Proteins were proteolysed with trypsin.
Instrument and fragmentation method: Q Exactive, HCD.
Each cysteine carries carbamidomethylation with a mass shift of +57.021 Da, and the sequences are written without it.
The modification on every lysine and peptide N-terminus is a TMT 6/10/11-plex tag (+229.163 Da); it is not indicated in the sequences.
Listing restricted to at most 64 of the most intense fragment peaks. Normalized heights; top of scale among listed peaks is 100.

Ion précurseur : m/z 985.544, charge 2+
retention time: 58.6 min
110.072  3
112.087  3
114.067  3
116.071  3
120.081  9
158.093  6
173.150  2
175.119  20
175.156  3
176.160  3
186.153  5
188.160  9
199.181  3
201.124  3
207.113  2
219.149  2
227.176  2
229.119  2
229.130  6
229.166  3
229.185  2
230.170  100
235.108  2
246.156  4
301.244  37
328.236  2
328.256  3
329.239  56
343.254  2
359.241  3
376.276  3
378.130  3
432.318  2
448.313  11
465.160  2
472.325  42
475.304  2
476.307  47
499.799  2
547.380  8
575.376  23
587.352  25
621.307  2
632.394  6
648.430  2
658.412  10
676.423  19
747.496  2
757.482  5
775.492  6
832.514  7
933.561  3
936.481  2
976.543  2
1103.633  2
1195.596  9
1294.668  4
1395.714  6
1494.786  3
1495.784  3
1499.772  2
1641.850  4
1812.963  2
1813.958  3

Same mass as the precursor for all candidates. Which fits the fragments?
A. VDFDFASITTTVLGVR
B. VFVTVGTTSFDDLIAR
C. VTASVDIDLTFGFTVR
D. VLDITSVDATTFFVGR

The peptide is VFVTVGTTSFDDLIAR (B). A count of matched b and y ions gives 3 for A, 18 for B, 3 for C and 3 for D.

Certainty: 99%
Ions assigned:
mz,ion
112.09,R-NH3 immonium
120.08,F immonium
158.09,y1-NH3
175.12,y1
199.18,internal LI-CO
201.12,internal VT
207.11,internal SF-CO
227.18,internal LI
229.12,internal DL
229.13,y2-NH3
230.17,cleaved tag
235.11,internal SF
246.16,y2
301.24,a1
329.24,b1
359.24,y3
378.13,internal FDD
448.31,a2
465.16,internal SFDD
472.33,y4
476.31,b2
547.38,a3
575.38,b3
587.35,y5
648.43,a4
658.41,b4-H2O
676.42,b4
747.50,a5
757.48,b5-H2O
775.49,b5
832.51,b6
933.56,b7
936.48,y8
976.54,precursor-H2O++
1103.63,b9-H2O
1195.60,y11
1294.67,y12
1395.71,y13
1494.79,y14
1495.78,y14 iso1
1641.85,y15